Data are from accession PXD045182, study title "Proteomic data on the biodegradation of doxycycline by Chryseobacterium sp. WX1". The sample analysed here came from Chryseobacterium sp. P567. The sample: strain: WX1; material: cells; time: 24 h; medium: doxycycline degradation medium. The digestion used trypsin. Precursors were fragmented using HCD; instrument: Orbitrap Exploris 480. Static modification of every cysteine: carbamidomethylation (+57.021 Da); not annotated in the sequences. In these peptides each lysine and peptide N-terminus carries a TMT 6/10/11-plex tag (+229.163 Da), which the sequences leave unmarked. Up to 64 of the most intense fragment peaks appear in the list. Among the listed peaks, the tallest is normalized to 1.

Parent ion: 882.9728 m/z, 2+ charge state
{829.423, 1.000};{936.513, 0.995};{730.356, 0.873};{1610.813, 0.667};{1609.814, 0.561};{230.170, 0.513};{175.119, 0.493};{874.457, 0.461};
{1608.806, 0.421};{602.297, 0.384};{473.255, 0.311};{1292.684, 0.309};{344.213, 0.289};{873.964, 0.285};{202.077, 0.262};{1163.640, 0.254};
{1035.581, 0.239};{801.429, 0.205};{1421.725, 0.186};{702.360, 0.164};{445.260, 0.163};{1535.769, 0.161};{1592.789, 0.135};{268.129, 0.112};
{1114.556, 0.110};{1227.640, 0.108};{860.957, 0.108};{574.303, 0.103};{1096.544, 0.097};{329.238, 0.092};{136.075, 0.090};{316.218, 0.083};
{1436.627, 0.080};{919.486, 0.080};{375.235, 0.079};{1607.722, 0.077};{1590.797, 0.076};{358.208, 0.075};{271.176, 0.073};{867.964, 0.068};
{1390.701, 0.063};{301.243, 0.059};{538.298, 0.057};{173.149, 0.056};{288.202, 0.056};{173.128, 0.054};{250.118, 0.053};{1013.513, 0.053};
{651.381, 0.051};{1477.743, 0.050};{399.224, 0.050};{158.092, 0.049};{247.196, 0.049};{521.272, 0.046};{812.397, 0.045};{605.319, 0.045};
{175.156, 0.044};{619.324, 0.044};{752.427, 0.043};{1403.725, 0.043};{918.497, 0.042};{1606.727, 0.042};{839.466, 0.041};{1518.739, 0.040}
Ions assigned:
* 175.119 = y(1)
* 288.202 = y(2)
* 375.235 = y(3)
* 538.298 = y(4)
* 651.381 = y(5)
* 752.427 = y(6)
* 839.466 = y(7)
* 936.513 = y(8)
* 1035.581 = y(9)
* 1163.640 = y(10)
* 1292.684 = y(11)
* 1421.725 = y(12)
* 344.213 = b(1)
* 473.255 = b(2)
* 602.297 = b(3)
* 730.356 = b(4)
* 829.423 = b(5)
* 1013.513 = b(7)
* 1114.556 = b(8)
* 1227.640 = b(9)
* 1390.701 = b(10)
* 1477.743 = b(11)
* 158.092 = y(1)-NH3
* 271.176 = y(2)-NH3
* 358.208 = y(3)-NH3
* 521.272 = y(4)-NH3
* 918.497 = y(8)-H2O
* 919.486 = y(8)-NH3
* 1403.725 = y(12)-H2O
* 702.360 = y(12)-H2O++
* 812.397 = b(5)-NH3
* 1096.544 = b(8)-H2O
* 316.218 = a(1)
* 445.260 = a(2)
* 574.303 = a(3)
* 801.429 = a(5)
* 873.964 = parent-H2O++
* 874.457 = parent-NH3++
* 399.224 = int. PSTL
* 136.075 = immonium Y
* 230.170 = intact tag
Proposed peptides:
#1 NEEQVPSTLYSIR, probability 99%
Chemical formula: C74[13C]4H126N19[15N]O26; Monoisotopic mass: 1763.9257 Da; Precursor mass error: +3.0 ppm; Precursor neutral mass: 1763.931 Da; Order not fixed by the main ion series: none